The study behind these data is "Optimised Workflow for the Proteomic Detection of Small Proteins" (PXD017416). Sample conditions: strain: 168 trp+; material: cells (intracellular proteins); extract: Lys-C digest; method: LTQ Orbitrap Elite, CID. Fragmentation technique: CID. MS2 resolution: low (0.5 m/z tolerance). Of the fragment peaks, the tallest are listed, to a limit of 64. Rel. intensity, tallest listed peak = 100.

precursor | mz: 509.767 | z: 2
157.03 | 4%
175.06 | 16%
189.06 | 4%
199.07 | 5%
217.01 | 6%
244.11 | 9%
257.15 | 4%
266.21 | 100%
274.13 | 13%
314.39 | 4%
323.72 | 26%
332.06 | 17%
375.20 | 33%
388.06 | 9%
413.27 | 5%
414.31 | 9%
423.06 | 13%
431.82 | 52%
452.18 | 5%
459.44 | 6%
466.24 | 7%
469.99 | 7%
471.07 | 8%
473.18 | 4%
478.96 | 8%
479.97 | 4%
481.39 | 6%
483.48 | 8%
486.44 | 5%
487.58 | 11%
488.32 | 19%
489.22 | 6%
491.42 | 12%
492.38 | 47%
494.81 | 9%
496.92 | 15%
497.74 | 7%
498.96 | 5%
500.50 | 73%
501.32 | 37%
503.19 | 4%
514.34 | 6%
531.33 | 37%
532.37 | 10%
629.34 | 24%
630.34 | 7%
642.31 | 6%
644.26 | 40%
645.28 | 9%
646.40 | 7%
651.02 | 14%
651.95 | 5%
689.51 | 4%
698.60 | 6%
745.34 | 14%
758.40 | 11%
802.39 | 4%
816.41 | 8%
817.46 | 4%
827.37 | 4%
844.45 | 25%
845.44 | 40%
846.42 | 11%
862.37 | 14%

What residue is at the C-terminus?
Arginine, symbol R.

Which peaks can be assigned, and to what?
m/z 175.06: y1 +R
m/z 274.13: y2 +V
m/z 531.33: y4 +TR
m/z 266.21: y4^2
m/z 323.72: y5^2 +D
m/z 862.37: y7 +SE
m/z 431.82: y7^2
m/z 481.39: y8^2 +V
m/z 244.11: b3 +GVS
m/z 488.32: b5 +ED
m/z 745.34: b7 +TR
m/z 844.45: b8 +V
m/z 413.27: y3-NH3
m/z 514.34: y4-NH3
m/z 629.34: y5-NH3
m/z 758.40: y6-NH3
m/z 827.37: b8-NH3
m/z 816.41: a8
m/z 500.50: precursor-H2O^2
m/z 489.22: b5+i
m/z 532.37: y4+i
m/z 630.34: y5-NH3+i

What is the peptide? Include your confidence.
GVSEDTRVR, probability 99%

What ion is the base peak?
Identity of m/z 266.21: y4^2 - the last 4 residues (TRVR), charge 2+.